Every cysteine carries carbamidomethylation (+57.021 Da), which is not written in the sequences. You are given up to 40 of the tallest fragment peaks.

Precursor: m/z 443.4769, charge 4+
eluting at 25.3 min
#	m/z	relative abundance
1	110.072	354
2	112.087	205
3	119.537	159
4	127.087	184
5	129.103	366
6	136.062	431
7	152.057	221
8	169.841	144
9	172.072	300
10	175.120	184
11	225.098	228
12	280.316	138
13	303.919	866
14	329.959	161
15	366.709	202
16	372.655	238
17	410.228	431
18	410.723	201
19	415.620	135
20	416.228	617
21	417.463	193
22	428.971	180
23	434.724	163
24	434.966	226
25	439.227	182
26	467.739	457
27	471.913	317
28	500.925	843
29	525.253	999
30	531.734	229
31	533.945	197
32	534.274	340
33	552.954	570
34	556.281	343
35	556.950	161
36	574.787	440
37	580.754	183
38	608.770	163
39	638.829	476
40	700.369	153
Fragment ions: 175.120 [y1], 366.709 [y7(2+)], 410.228 [y8(2+)], 467.739 [y9(2+)], 525.253 [y10(2+)], 574.787 [y11(2+)], 638.829 [y12(2+)], 471.913 [y13(3+)], 500.925 [y14(3+)], 533.945 [y15(3+)], 552.954 [y16(3+)], 172.072 [b2], 225.098 [int(SH)], 110.072 [H immonium], 112.087 [R-NH3 immonium], 534.274 [y15(3+) isotope]
Suggested sequence: NGVSHKVDDSSGSIGRR
P(correct): 0.99
Modified residues: none
Theoretical neutral mass: 1769.8769 Da
Mass error: +0.9 ppm
Share of listed intensity explained: 52%
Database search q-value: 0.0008
Species: Mus musculus

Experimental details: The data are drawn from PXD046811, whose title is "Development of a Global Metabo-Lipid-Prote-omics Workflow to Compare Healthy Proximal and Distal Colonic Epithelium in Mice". Material from Mus musculus was analysed. Sample details: genotype: wild type; health: healthy. Proteins were cut into peptides with trypsin. How were the spectra acquired? On Q Exactive HF-X, using HCD.